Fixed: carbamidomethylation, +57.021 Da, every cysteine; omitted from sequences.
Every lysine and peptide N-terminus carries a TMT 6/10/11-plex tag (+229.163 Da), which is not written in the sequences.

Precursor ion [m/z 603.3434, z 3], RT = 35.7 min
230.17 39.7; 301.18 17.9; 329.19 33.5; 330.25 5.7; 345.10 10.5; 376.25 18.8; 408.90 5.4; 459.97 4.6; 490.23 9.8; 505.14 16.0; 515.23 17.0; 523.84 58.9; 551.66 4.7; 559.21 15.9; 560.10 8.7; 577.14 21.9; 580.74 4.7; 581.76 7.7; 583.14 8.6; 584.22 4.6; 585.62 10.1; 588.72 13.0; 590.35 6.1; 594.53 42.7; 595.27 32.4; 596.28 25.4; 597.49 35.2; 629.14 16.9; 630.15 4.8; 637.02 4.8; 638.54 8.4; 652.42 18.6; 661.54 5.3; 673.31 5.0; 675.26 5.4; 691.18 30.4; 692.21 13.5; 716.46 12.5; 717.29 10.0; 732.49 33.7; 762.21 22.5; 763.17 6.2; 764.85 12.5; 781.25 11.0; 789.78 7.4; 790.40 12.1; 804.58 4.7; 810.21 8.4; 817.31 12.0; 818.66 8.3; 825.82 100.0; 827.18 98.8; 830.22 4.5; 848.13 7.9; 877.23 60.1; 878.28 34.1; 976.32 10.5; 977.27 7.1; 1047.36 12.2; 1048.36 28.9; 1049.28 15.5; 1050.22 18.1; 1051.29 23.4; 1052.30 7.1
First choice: DNKTEAWEK [secure, 99%]
Elemental formula: C72[13C]12H133N16[15N]3O24 | Share of listed intensity explained: 28% | Bonds covered: 6 of 8 | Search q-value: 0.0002
Marked peaks:
ion	m/z
b5++	523.84
b2++	230.17
precursor-H2O+++	597.49
y8++	732.49
y3+	691.18
y4+	762.21
y1+	376.25
b7++	652.42
y2+	505.14
b6++	559.21
y3+ iso1	692.21
b1+	345.10
y4+ iso1	763.17
y7++	675.26
y3-H2O+	673.31

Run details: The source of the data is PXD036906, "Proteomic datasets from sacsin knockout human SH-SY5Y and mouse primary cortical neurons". The origin of the sample is Mus musculus. Proteolysis was carried out with trypsin. Fragmentation used: CID. Fragment tolerance: 0.5 m/z.